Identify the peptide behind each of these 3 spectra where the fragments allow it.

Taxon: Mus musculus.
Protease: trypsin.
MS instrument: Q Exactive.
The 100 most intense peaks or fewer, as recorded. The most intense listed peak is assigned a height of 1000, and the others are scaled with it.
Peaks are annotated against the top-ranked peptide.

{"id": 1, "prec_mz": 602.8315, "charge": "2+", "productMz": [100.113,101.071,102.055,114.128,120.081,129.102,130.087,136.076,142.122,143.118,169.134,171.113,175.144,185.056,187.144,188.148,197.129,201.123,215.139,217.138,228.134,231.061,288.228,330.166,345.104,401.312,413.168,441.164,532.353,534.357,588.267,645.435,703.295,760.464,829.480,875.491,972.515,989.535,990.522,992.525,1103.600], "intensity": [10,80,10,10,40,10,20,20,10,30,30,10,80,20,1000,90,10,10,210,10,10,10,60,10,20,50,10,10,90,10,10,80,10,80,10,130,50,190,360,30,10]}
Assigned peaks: {"875.491": "y8", "990.522": "y9", "1103.600": "y10", "215.139": "b2", "330.166": "b3", "972.515": "y9-18", "197.129": "b2-18", "187.144": "a2", "102.055": "imm. E", "188.148": "a2 13C"}
Call: TLN(+0.98)TEGVVKSR
Probability correct: 25%

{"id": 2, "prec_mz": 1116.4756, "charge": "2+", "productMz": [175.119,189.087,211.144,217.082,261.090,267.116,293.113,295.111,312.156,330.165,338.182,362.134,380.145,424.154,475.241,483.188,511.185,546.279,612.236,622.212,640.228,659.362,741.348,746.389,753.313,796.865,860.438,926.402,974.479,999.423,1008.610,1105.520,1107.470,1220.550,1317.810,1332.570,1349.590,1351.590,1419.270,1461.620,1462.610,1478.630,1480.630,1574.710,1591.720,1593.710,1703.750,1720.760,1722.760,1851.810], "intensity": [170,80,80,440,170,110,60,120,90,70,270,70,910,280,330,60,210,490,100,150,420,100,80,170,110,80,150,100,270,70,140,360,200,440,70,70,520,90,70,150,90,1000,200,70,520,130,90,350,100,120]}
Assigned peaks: {"175.119": "y1", "338.182": "y2", "475.241": "y3", "546.279": "y4", "659.362": "y5", "746.389": "y6", "860.438": "y7", "974.479": "y8", "1105.520": "y9", "1220.550": "y10", "1349.590": "y11", "1478.630": "y12", "1591.720": "y13", "1720.760": "y14", "1851.810": "y15", "926.402": "y15^2", "217.082": "b2", "380.145": "b3", "511.185": "b4", "640.228": "b5", "753.313": "b6", "1332.570": "y11-17", "999.423": "y16-17^2", "362.134": "b3-18", "622.212": "b5-18", "189.087": "a2", "483.188": "a4", "612.236": "a5", "261.090": "int ME", "267.116": "int YM-28", "293.113": "int EY", "295.111": "int YM", "424.154": "int EYM"}
Call: SEYMEIEEDMNNSIAHYR as its M+1 isotope
Probability correct: 99%
Taxon: Mus musculus

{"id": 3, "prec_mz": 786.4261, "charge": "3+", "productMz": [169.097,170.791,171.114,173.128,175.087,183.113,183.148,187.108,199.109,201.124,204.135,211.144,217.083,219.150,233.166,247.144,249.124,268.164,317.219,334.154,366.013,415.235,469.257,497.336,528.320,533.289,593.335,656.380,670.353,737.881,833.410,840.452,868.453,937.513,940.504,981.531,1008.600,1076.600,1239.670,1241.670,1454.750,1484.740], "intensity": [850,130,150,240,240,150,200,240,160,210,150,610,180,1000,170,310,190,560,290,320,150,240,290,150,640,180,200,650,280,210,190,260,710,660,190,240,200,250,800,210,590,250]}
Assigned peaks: {"204.135": "y2", "317.219": "y3", "593.335": "y5", "868.453": "y7", "981.531": "y8", "1454.750": "y13", "247.144": "b2", "415.235": "b4", "187.108": "y2-17", "670.353": "y12-18^2", "219.150": "a2", "268.164": "int PAV", "528.320": "int PAVFL", "656.380": "int PAVFLQ"}
Call: VFPAVFLQPTSTSLFQFELGK as its M+1 isotope
Probability correct: 90%
Taxon: Mus musculus